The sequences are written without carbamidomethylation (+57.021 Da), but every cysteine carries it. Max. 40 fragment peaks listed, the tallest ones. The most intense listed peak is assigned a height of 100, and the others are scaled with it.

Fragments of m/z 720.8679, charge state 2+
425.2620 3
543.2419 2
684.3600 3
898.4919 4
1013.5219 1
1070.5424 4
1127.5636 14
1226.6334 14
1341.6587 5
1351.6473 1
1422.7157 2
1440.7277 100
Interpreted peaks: [(425.2620, "y(3) +HLR"), (684.3600, "y(5) +CV"), (898.4919, "y(6) +K(+86.04)"), (1013.5219, "y(7) +D"), (1070.5424, "y(8) +G"), (1127.5636, "y(9) +G"), (1226.6334, "y(10) +V"), (1341.6587, "y(11) +D"), (543.2419, "b(6)"), (1440.7277, "precursor")]
Peptide: VDVGGDK(+86.04)CVHLR
Estimated confidence: 0.90
Formula: C60H101N19O20S; Mass error: +1.5 ppm; Share of listed intensity explained: 98%; Bond coverage: 8 of 11; Protein match: Cystatin-B (Cstb, Q62426); Location: 57-68; Observed mass: 1439.721 Da; Residues the ladder does not order: C8-V9, H10-R12

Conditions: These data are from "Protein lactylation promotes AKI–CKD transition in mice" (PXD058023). The sample was prepared from Mus musculus. The sample was digested using trypsin. MS instrument: timsTOF Pro. Peaks come from MaxQuant's processed lists, in which most multiply charged fragments are given as 1+.